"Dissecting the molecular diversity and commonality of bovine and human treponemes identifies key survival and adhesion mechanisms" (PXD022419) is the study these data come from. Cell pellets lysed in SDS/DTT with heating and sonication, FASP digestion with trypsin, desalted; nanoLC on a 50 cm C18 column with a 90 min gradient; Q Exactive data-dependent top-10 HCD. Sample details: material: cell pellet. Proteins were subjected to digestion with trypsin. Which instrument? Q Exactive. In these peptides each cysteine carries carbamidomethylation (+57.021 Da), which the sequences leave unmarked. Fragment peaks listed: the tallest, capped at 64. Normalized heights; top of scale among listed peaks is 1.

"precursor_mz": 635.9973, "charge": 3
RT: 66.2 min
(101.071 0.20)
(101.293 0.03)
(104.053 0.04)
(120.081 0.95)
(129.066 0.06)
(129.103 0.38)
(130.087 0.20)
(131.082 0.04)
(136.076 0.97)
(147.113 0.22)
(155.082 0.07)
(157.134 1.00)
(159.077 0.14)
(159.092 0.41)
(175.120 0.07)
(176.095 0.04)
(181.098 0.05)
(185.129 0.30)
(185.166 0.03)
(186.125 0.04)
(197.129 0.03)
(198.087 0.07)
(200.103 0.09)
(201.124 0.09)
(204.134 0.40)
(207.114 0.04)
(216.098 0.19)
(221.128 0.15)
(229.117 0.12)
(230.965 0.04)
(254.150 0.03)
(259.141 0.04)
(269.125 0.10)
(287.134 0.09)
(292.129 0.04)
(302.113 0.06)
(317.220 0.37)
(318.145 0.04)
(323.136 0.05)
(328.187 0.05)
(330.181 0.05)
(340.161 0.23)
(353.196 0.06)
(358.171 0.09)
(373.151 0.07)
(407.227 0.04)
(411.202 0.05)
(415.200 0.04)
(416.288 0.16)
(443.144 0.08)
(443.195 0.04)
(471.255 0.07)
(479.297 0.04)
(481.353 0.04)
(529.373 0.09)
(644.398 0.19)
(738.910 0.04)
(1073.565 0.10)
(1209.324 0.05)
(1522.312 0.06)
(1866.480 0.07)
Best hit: AISAGAAYQGDAWDLVIGK (firm, 99%)
Modified residues: none; Formula: C86H132N22O27; Mass error: +3.6 ppm; Share of listed intensity explained: 70%; Bond coverage: 9 of 18; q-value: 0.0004; Precursor neutral mass: 1904.970 Da; Order not shown by the fragments: A1-I2, S3-A6, A7-Q9, G10-W13
Peak identities: 147.113 -> y1; 204.134 -> y2; 317.220 -> y3; 416.288 -> y4; 529.373 -> y5; 644.398 -> y6; 1073.565 -> y10; 185.129 -> b2; 471.255 -> b6; 129.103 -> y1-H2O; 130.087 -> y1-NH3; 186.125 -> y2-H2O; 407.227 -> y7-NH3 2+; 254.150 -> b3-H2O; 157.134 -> a2; 129.066 -> AG internal; 131.082 -> SA-CO internal; 159.077 -> SA internal; 198.087 -> SAG-H2O internal; 200.103 -> AGA internal; 201.124 -> IS internal; 216.098 -> SAG internal; 229.117 -> DL internal; 287.134 -> SAGA internal; 292.129 -> YQ internal; 302.113 -> WD internal; 328.187 -> DLV internal; 373.151 -> DAW internal; 415.200 -> WDL internal; 101.071 -> immonium Q; 136.076 -> immonium Y; 159.092 -> immonium W